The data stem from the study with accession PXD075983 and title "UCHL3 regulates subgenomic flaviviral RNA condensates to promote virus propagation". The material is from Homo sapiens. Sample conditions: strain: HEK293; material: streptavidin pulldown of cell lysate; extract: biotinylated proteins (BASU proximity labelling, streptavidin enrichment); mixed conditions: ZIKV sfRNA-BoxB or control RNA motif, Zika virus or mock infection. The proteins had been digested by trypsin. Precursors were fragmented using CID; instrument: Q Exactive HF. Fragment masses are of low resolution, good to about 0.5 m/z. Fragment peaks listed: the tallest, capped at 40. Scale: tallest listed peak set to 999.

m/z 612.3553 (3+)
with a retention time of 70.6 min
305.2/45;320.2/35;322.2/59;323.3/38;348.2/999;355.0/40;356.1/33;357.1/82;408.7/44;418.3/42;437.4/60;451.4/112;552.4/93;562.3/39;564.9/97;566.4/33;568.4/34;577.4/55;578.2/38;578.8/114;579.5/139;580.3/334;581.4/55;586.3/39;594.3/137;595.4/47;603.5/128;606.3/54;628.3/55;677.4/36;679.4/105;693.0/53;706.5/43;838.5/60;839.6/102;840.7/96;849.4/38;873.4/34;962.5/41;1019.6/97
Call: [TMTpro]-VSGEATIGHVEK[TMTpro]
Match probability: 99%
Modified residues: a TMTpro tag on the N-terminus and a TMTpro tag on K12
Molecular formula: C68[13C]14H137N17[15N]4O25
Error: -0.3 ppm
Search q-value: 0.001
From protein: Polycomb group RING finger protein 6 (PCGF6, Q9BYE7)
Measured neutral mass: 1834.044 Da
Peak annotations:
* 408.7 = y4(2+)
* 437.4 = y5(2+)
* 451.4 = y1
* 562.3 = y2-H2O
* 578.8 = b9(2+)
* 580.3 = y2
* 581.4 = y2 M+1
* 628.3 = b10(2+)
* 677.4 = b4
* 679.4 = y3
* 693.0 = b11(2+)
* 849.4 = b6
* 873.4 = y5
* 962.5 = b7
* 1019.6 = b8